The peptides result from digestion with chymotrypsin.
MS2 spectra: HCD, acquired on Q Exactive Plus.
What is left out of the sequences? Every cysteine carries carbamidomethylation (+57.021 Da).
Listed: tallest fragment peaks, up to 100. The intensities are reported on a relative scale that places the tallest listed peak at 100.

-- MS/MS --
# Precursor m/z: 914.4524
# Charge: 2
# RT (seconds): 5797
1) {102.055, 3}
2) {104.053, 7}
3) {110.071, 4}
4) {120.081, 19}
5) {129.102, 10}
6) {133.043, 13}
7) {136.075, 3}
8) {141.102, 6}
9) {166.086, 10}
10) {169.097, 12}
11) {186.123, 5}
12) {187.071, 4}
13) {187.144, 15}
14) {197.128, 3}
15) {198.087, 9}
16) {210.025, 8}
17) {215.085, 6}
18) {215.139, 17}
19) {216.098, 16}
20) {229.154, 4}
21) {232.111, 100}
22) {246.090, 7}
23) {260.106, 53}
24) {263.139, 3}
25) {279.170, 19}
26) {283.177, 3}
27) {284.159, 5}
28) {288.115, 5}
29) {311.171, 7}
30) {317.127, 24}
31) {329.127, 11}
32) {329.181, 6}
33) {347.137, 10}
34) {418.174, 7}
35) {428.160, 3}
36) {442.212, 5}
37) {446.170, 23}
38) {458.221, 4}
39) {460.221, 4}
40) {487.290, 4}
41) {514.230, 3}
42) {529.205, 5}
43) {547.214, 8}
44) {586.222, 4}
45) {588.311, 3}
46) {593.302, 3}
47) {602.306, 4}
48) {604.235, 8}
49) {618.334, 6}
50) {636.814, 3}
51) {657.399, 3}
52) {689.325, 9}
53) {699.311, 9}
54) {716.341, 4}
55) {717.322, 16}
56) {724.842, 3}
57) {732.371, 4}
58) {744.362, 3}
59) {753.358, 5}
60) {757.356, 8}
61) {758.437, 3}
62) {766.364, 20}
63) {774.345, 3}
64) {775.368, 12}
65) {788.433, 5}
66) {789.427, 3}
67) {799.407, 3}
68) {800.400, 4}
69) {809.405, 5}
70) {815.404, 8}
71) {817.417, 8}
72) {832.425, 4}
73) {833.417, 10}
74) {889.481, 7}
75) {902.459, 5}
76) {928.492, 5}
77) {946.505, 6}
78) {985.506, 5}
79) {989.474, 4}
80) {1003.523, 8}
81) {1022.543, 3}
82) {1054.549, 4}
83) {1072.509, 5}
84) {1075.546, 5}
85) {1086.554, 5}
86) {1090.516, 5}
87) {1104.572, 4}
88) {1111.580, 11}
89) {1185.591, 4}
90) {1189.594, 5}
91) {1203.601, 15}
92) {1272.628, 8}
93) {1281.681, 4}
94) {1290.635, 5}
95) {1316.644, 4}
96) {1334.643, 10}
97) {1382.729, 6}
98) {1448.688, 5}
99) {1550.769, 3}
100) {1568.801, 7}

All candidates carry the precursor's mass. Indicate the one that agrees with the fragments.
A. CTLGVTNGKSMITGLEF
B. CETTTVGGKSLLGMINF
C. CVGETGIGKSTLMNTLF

CVGETGIGKSTLMNTLF (C).

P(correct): 0.99
Identified fragments: 232.11: a2; 260.11: b2; 317.13: b3; 446.17: b4; 766.36: b15-H2O^2+; 120.08: Imm-F; 279.17: y2; 215.14: int. TL; 717.32: b7; 216.10: int. NT; 1203.60: b12; 187.14: int. TL-CO; 133.04: a1; 775.37: b15^2+; 329.13: int. MNT-H2O; 1111.58: y10; 166.09: y1; 347.14: int. MNT; 1334.64: b13; 699.31: b7-H2O; 689.33: a7; 198.09: int. NT-H2O; 604.24: b6; 547.21: b5; 311.17: int. NTL-H2O; 1568.80: y15; 104.05: Imm-M; 418.17: a4; 246.09: int. MN; 329.18: int. NTL; 1382.73: y13; 1448.69: b14; 529.21: b5-H2O; 186.12: int. GK; 1072.51: b11-H2O; 1090.52: b11; 460.22: int. TLMN; 1281.68: y12; 187.07: int. GE; 1185.59: b12-H2O; 989.47: b10; 716.34: b14-NH3^2+; 1054.55: y9; 586.22: b6-H2O; 602.31: b12^2+; 1316.64: b13-H2O; 774.35: b8; 428.16: b4-H2O; 724.84: b14^2+; 593.30: b12-H2O^2+; 197.13: int. TL-H2O; 102.06: Imm-E; 1550.77: y15-H2O